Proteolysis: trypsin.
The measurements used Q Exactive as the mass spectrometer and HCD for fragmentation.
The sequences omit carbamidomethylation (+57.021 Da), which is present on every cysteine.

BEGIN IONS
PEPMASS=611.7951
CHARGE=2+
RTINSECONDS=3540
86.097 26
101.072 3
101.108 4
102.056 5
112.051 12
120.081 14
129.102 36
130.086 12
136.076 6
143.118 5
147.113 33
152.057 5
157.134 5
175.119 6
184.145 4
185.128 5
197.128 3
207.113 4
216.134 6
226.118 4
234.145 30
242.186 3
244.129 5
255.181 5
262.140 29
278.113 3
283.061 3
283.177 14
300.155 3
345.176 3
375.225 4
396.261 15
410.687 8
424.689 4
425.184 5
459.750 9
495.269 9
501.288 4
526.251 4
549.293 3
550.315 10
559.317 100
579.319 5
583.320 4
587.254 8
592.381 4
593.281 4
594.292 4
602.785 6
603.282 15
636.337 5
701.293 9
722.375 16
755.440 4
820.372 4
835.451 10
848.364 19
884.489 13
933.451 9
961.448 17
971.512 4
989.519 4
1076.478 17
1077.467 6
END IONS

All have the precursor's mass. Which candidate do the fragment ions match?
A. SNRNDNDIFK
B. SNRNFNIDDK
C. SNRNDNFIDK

C

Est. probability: 0.99
Peak assignments:
86.097: imm L/I
101.108: imm K
120.081: imm F
129.102: y1-H2O
130.086: y1-NH3
147.113: y1
244.129: y2-H2O
262.140: y2
375.225: y3
424.689: b7²⁺
587.254: b5
602.785: prec-H2O²⁺
603.282: prec-NH3²⁺
636.337: y5
701.293: b6
820.372: a7
848.364: b7
933.451: a8
961.448: b8
1076.478: b9